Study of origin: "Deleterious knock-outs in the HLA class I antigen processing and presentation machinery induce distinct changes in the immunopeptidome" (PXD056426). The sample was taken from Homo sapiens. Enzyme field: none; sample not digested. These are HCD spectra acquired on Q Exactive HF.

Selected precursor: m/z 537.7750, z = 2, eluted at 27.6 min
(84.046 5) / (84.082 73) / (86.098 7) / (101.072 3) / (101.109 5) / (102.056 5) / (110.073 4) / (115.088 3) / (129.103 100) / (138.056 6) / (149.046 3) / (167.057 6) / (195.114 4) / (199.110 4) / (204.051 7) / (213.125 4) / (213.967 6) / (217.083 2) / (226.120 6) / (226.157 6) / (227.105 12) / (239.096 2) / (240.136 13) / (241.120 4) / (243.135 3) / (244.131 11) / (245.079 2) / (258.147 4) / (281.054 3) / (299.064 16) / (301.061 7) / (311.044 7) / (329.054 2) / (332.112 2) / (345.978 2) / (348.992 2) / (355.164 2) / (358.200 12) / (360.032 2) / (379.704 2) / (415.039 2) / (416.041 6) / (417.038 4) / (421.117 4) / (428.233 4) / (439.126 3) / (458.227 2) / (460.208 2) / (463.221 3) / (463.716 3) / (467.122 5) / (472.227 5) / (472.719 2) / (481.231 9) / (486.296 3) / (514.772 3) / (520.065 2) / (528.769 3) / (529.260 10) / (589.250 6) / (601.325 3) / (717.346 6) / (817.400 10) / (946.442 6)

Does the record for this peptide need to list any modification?
No modifications to list.

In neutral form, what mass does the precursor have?
1073.535 Da, the result of (m/z minus 1.00728) times 2.

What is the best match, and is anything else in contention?
KESEDKPEI
Probability: 99%

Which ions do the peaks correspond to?
imm. E-H2O = 84.05, imm. K-NH3 = 84.08, imm. L/I = 86.10, a1 = 101.11, imm. E = 102.06, b2-H2O = 240.14, b2-NH3 = 241.12, y2-H2O = 243.14, b2 = 258.15, internal-SED = 332.11, y3 = 358.20, internal-SEDK = 460.21, b8-H2O²⁺ = 463.22, b8-NH3²⁺ = 463.72, b8²⁺ = 472.23, y4 = 486.30, p-H2O²⁺ = 528.77, p-NH3²⁺ = 529.26, b5 = 589.25, y5 = 601.33, b6 = 717.35, y7 = 817.40, y8 = 946.44

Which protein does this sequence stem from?
Heat shock protein HSP 90-alpha (HSP90AA1, P07900), residues 250 to 258.

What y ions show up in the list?
y3, y4, y5, y7 and y8.

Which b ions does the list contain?
b2, b5, b6 and b8.